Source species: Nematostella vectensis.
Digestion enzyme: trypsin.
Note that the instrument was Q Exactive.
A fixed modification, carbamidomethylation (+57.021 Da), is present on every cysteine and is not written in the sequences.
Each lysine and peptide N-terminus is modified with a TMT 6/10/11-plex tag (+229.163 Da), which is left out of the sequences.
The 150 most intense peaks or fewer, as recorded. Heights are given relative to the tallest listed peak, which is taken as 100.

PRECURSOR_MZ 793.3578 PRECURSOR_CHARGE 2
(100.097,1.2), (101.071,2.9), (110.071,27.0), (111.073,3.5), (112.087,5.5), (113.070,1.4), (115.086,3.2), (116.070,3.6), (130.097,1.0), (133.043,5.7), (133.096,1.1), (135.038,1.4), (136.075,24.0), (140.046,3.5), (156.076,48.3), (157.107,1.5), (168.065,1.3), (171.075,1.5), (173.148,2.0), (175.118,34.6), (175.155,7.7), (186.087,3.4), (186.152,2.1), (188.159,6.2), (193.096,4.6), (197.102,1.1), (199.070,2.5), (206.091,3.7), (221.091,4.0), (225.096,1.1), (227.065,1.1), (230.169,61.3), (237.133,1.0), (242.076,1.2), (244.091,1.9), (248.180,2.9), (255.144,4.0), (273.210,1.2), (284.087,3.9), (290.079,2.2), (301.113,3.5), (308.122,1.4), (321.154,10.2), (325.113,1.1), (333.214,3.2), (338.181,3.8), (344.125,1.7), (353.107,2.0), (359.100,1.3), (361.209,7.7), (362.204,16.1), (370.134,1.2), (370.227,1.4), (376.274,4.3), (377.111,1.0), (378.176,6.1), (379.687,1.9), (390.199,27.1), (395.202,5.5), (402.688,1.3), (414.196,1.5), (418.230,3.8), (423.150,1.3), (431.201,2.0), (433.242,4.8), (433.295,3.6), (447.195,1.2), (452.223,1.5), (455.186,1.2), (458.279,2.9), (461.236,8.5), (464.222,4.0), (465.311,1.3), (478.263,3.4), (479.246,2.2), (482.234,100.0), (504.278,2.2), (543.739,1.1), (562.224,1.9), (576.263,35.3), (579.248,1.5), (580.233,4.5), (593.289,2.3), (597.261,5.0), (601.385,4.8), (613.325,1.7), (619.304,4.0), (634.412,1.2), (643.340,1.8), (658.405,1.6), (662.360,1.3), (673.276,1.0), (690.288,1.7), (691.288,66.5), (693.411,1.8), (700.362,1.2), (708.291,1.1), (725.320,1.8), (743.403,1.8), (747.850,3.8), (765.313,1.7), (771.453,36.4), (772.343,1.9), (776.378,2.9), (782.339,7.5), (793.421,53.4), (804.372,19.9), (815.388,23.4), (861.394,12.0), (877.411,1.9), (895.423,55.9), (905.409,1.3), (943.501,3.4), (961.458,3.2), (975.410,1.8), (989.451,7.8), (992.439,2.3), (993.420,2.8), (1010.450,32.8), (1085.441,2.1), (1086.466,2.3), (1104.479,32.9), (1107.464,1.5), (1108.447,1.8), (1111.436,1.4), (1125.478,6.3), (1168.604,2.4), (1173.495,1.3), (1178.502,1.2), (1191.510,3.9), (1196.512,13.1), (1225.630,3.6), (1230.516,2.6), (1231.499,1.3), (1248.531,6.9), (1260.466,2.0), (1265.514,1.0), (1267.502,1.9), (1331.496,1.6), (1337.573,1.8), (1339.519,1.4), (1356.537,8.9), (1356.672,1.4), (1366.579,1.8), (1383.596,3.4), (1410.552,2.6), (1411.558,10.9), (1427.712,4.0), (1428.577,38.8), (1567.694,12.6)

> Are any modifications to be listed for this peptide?
No, none to report.

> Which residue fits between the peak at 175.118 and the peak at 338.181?
Here the gap is 163.063, a match for tyrosine (Y) with its residue mass of 163.063.

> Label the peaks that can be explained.
101.071 Q immonium; 112.087 R-NH3 immonium; 133.043 C(cam) immonium; 136.075 Y immonium; 157.107 y1-H2O; 175.118 y1; 186.087 int GQ; 193.096 int GY-CO; 221.091 int GY; 230.169 tag ion; 244.091 int QD; 301.113 int GQD; 308.122 int SGY; 321.154 y2-NH3; 338.181 y2; 362.204 a1; 378.176 y3-NH3; 390.199 b1; 395.202 y3; 414.196 int DLGQ; 423.150 int DSGY; 433.242 a2; 461.236 b2; 464.222 y4-H2O; 482.234 y4; 576.263 b3; 579.248 y5-H2O; 580.233 y5-NH3; 597.261 y5; 673.276 b4-H2O; 691.288 b4; 708.291 y6-NH3; 725.320 y6; 765.313 y7-NH3; 776.378 a5; 782.339 y7; 804.372 b5; 861.394 b6; 877.411 y8-H2O; 895.423 y8; 961.458 a7; 989.451 b7; 992.439 y9-H2O; 993.420 y9-NH3; 1010.450 y9; 1086.466 b8-H2O; 1104.479 b8; 1107.464 y10-H2O; 1108.447 y10-NH3; 1125.478 y10; 1173.495 b9-H2O; 1178.502 y11-H2O; 1191.510 b9; 1196.512 y11; 1230.516 b10-H2O; 1231.499 b10-NH3; 1248.531 b10

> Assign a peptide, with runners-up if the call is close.
* CADDLGQDSGYR, probability 0.99